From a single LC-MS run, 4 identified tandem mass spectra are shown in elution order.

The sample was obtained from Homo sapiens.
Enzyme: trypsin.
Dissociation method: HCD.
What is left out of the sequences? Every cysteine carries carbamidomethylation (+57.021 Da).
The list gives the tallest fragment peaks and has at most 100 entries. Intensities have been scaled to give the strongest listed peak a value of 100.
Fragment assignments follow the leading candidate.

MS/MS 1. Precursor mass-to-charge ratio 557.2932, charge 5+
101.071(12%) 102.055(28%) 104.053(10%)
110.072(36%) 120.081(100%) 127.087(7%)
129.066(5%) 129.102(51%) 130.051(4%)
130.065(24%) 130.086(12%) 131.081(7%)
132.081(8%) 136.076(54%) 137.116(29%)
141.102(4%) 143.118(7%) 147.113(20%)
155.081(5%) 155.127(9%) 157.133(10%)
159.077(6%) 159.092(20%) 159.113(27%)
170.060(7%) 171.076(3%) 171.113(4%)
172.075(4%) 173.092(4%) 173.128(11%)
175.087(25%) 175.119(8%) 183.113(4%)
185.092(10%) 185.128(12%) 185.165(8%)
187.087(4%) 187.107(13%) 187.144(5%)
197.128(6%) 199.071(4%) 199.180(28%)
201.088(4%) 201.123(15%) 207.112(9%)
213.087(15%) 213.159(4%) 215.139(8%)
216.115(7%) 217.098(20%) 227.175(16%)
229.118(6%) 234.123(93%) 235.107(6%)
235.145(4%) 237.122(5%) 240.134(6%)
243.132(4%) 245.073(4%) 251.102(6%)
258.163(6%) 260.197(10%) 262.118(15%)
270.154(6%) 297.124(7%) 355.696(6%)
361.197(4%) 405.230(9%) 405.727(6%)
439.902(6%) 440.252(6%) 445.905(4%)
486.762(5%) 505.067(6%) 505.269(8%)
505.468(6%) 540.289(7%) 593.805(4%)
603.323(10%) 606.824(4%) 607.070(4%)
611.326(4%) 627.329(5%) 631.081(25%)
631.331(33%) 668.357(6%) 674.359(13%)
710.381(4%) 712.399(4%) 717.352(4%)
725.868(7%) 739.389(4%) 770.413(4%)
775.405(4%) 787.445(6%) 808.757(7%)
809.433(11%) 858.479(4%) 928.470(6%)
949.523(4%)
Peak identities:
ion	m/z
y1 +K	147.113
y2 +L	260.197
y3(2+) +L	187.144
y9	949.523
y12(2+) +EKE	668.357
y12(3+)	445.905
y13(2+) +N(+0.98)	725.868
y14(2+) +V	775.405
y20(3+)	770.413
y21(3+) +D	808.757
y22(5+) +P	505.067
b2 +NF	262.118
y1-H2O	129.102
y1-NH3	130.086
y13-NH3(2+)	717.352
a2	234.123
PDLDRI internal	710.381
E immonium	102.055
H immonium	110.072
F immonium	120.081
Y immonium	136.076
y22(5+) isotope	505.269
y22(5+) 2nd isotope	505.468
Candidates, best first: {"NFPDLDRIVYVN(+0.98)EKEGGPNNHLLK": "85%"}
Bonds covered: 10 of 23 | Organism: Homo sapiens | Observed mass: 2781.430 Da

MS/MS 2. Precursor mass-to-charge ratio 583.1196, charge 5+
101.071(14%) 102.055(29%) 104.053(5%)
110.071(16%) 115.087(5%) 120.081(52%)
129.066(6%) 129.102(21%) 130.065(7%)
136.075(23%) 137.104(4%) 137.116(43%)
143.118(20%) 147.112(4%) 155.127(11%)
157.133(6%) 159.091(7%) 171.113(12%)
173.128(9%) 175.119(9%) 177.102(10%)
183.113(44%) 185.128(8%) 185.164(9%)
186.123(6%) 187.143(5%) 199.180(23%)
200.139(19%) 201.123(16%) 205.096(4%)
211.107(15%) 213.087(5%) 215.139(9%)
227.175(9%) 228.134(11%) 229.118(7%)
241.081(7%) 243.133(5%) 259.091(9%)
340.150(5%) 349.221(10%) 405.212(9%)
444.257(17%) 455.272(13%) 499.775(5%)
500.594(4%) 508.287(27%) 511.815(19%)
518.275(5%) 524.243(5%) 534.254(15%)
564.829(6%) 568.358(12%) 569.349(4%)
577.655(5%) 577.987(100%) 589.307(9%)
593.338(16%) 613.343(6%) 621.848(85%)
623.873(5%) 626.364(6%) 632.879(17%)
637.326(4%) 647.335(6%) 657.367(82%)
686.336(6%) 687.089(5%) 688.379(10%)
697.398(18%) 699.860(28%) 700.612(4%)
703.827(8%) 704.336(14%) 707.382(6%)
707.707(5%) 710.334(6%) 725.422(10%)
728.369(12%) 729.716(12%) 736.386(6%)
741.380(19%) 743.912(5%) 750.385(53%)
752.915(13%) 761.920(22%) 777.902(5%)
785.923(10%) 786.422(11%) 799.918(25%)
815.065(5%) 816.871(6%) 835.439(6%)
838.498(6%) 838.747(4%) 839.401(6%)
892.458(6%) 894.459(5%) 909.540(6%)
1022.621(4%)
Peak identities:
ion	m/z
y1 +R	175.119
y8(2+)	444.257
y9(2+) +Q	508.287
y10(2+) +L	564.829
y11(2+) +G	593.338
y12(2+) +G	621.848
y13(2+) +A	657.367
y20(3+)	729.716
b2 +LG	171.113
b6	626.364
b12(2+)	699.860
b13(2+) +T	750.385
b13(3+)	500.594
b14(2+) +V	799.918
b15(2+) +A	835.439
b17(2+) +GG	892.458
y9-NH3(2+)	499.775
b13-H2O(2+)	741.380
a2	143.118
VAG internal	228.134
QGLR internal	455.272
Q immonium	101.071
E immonium	102.055
Candidates, best first: {"LGRLEGVCERLDTVAGGLQGLREGLSR": "99%"}
Bonds covered: 12 of 26 | Organism: Homo sapiens | Observed mass: 2910.562 Da

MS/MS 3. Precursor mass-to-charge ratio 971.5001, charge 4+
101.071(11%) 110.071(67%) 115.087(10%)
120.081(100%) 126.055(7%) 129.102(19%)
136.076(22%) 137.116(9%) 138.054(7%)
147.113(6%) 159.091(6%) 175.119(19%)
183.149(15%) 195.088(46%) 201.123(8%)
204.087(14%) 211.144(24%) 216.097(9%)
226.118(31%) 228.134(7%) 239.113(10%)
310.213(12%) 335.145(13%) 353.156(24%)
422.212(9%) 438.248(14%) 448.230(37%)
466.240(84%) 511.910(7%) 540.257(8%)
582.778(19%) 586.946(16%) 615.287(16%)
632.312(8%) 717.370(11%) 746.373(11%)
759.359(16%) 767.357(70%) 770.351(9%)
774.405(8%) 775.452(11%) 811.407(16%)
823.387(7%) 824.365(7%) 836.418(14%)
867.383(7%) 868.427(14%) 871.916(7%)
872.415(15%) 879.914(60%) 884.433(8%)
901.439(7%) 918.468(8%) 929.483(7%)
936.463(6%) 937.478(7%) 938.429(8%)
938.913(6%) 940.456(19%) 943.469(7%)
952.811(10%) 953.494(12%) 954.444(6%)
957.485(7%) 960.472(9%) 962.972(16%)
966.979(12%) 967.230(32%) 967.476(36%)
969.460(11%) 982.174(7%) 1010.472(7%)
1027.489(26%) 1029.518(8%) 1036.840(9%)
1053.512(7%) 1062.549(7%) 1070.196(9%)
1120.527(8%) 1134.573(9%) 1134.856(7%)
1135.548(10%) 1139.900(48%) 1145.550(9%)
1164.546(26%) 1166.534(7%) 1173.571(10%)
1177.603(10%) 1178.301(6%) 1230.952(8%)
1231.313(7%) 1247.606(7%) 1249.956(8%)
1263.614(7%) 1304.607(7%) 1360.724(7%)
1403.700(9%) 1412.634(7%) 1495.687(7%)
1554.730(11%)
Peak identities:
ion	m/z
y1 +R	175.119
y6	770.351
y8 +GL	940.456
y9 +S	1027.489
y10 +H	1164.546
y10(2+)	582.778
y11 +V	1263.614
y11(2+)	632.312
y13(2+) +DI	746.373
y28(3+)	1036.840
y31(3+) +PIV	1139.900
y32(3+) +I	1177.603
b2 +HG	195.088
b4 +GT	353.156
b5 +I	466.240
b8 +PIV	775.452
b24(3+)	836.418
b4-H2O	335.145
b5-H2O	448.230
a5	438.248
precursor-NH3(4+)	967.230
IP-CO internal	183.149
IS internal	201.123
IP internal	211.144
GGT internal	216.097
PIV internal	310.213
Q immonium	101.071
H immonium	110.071
F immonium	120.081
Y immonium	136.076
precursor-NH3(4+) isotope	967.476
Candidates, best first: {"HGGTIPIVPTAEFQDRISGASEKDIVHSGLAYTMER": "90%"}
Bonds covered: 12 of 35 | Organism: Homo sapiens | Observed mass: 3881.971 Da

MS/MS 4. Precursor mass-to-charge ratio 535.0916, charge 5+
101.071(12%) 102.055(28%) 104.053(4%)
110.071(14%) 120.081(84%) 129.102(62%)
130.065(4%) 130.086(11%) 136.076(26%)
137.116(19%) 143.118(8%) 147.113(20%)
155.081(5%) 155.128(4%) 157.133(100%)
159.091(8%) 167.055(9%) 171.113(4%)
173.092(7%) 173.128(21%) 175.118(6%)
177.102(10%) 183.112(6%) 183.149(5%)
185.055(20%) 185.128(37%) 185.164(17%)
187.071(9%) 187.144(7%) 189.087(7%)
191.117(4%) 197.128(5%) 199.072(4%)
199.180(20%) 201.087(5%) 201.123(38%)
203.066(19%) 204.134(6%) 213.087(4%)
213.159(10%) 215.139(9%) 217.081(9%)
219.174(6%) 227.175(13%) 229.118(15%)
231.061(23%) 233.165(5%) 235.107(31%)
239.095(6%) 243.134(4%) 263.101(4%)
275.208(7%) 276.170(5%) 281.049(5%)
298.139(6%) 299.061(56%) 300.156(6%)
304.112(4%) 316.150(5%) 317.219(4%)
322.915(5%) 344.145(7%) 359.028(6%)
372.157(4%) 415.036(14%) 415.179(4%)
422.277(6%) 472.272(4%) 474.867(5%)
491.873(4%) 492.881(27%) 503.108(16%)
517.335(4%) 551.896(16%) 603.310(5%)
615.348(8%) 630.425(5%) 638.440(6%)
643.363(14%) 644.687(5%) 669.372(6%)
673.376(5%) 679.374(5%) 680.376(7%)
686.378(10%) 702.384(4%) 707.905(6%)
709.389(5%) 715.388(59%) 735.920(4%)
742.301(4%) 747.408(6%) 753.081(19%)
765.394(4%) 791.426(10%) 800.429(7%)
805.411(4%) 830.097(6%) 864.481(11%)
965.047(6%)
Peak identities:
ion	m/z
y1 +K	147.113
y2 +K	275.208
y3 +F	422.277
y9(2+)	615.348
y10(2+) +Q	679.374
y11(2+) +L	735.920
y12(2+) +E	800.429
y13(2+) +K	864.481
y15(3+) +SI	643.363
y16(3+) +E	686.378
y17(3+) +S	715.388
y18(3+) +I	753.081
y19(3+) +D	791.426
b2 +AL	185.128
b3 +D	300.156
b4 +D	415.179
y1-H2O	129.102
y1-NH3	130.086
a2	157.133
DIS-H2O internal	298.139
SES internal	304.112
DIS internal	316.150
LDD internal	344.145
Q immonium	101.071
E immonium	102.055
F immonium	120.081
Y immonium	136.076
Candidates, best first: {"ALDDISESIKELQFYRNNIFKK": "99%"}
Bonds covered: 14 of 21 | Organism: Homo sapiens | Observed mass: 2670.422 Da